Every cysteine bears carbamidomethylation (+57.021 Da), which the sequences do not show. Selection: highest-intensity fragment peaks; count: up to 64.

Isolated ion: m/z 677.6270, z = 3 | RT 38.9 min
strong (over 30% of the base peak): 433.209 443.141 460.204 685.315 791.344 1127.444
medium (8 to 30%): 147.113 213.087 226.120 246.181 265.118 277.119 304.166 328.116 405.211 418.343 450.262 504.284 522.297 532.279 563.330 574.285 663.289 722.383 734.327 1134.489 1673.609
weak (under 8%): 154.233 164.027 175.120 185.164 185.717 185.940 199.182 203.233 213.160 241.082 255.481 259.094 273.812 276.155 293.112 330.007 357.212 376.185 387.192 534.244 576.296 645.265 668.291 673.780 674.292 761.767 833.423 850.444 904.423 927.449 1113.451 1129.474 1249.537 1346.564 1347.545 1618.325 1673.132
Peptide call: KTDDPQPDDDLGAEEEEK
P(correct): 99%
Calculated mass: 2029.8600 Da; Precursor error: -0.4 ppm; Matched intensity: 46%; Protein's organism: Drosophila melanogaster; Observed mass: 2029.859 Da
Fragment assignments: 791.344: y7, 685.315: b6, 443.141: internal PDDD, 1127.444: b10, 460.204: b4, 147.113: y1, 328.116: internal DDP, 734.327: y6, 663.289: y5, 1134.489: y10, 534.244: y4, 276.155: y2, 904.423: y8, 387.192: y3-H2O, 668.291: b6-NH3, 1346.564: y12, 645.265: y5-H2O, 673.780: y12++

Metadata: Organism: Drosophila melanogaster. The sample: material: flight muscle. Proteolysis: trypsin. Fragmentation: HCD; instrument: Q Exactive HF.